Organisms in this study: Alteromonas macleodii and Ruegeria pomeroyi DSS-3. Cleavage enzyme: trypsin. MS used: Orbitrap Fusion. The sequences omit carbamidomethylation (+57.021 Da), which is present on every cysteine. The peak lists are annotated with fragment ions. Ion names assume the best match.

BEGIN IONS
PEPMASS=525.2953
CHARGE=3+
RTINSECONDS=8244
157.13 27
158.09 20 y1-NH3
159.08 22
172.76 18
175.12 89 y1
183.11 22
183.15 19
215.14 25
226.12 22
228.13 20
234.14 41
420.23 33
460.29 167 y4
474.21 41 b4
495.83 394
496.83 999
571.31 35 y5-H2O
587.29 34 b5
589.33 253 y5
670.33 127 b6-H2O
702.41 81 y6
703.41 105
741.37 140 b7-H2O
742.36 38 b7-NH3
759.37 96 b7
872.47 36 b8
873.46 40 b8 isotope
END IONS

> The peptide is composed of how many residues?
Length: 14 residues.

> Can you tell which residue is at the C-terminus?
Arginine, R.

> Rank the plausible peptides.
[Gln->pyro-Glu]-QHPQLTAIIEALTR
Match probability: 0.99
Competing matches: none

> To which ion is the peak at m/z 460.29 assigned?
What appears at m/z 460.29 is y4, namely the last 4 residues (ALTR), charge 1+.

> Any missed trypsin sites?
No.

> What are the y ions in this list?
y1, y4, y5 and y6.